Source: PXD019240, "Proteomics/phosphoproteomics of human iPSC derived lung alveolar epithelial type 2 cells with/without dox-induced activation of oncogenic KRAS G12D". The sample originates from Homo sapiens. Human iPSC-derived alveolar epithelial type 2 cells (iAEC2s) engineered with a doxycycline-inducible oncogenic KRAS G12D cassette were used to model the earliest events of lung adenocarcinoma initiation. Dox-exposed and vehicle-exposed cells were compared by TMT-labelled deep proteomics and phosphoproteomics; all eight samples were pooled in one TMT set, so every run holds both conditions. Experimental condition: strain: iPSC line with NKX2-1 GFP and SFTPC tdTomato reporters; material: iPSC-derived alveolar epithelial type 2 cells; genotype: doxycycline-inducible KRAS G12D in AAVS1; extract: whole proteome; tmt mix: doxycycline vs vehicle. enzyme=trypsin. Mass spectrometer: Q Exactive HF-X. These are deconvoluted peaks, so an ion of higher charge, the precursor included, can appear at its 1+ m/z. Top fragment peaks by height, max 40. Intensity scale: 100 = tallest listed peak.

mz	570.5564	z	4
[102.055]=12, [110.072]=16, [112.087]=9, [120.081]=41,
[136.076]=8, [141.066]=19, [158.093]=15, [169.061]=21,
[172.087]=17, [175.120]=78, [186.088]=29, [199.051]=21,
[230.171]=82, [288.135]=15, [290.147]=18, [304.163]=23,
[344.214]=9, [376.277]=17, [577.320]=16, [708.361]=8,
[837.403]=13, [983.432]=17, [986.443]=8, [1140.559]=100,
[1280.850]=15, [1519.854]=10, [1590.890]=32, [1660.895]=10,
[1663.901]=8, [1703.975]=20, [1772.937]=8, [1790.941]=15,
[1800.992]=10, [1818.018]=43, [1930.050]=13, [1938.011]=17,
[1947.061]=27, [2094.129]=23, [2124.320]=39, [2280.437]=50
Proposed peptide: ANFENLAK[TMT6plex]EK[TMT6plex]EQEDR 99%
PTMs: a TMT 6/10/11-plex tag on K8 and a TMT 6/10/11-plex tag on K10
Elemental formula: C92[13C]8H161N25[15N]2O33
Precursor error: +0.3 ppm
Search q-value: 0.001
Source protein: Src substrate cortactin (CTTN, Q14247)
Order taken from the database: A1-N2, K8-E13
Assigned peaks: 102.06 -> immonium E; 112.09 -> immonium R-NH3; 120.08 -> immonium F; 158.09 -> a2; 169.06 -> b2-NH3; 175.12 -> y1; 186.09 -> b2; 230.17 -> intact tag; 290.15 -> y2; 1519.85 -> y8; 1590.89 -> y9; 1703.98 -> y10; 1800.99 -> y11-NH3; 1818.02 -> y11; 1930.05 -> y12-NH3; 1947.06 -> y12; 2094.13 -> y13